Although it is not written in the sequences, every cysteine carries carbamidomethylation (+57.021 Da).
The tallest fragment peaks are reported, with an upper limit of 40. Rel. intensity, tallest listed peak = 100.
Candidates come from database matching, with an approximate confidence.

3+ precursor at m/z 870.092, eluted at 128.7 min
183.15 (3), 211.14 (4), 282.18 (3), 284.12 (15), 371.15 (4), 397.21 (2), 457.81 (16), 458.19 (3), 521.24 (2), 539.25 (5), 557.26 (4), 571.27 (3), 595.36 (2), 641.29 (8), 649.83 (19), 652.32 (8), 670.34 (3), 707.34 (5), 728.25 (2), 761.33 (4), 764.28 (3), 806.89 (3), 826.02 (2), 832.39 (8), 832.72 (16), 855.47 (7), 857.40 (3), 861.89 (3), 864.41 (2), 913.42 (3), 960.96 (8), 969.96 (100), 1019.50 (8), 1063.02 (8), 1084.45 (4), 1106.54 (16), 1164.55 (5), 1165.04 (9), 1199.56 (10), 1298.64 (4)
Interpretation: LPADSSVPQTGAAN(deam)GDRDVPQAEVGR, probable, 90%
Mods: deamidation on N14
Explained intensity: 80%
From protein: EP300-interacting inhibitor of differentiation 2 (EID2, Q8N6I1)
Protein positions: 4-29
Organism: Homo sapiens
Observed mass: 2607.254 Da
Order taken from the database: P8-Q9, G11-A13, G15-D18, V19-R26
Fragment annotation:
mz,ion
183.15,a_2
211.14,b_2
282.18,b_3
284.12,internal-PAD
371.15,internal-PADS
397.21,b_4
458.19,internal-PADSS
557.26,internal-PADSSV
571.27,b_6
649.83,y_12++
652.32,b_7-H2O
670.34,b_7
707.34,y_13++
806.89,y_16++
832.39,y_25+++
832.72,y_25+++ isotope
855.47,y_8
857.40,y_17++
864.41,precursor-NH3+++
960.96,y_19-H2O++
969.96,y_19++
1019.50,y_20++
1063.02,y_21++
1106.54,y_22++
1199.56,y_24++
1298.64,y_12

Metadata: Species: Homo sapiens. Experimental condition: strain: U2OS; material: whole cell lysate; method: SILAC (light vs heavy arginine), Q Exactive Top10 DDA. The digest was prepared with trypsin. Ions fragmented via HCD.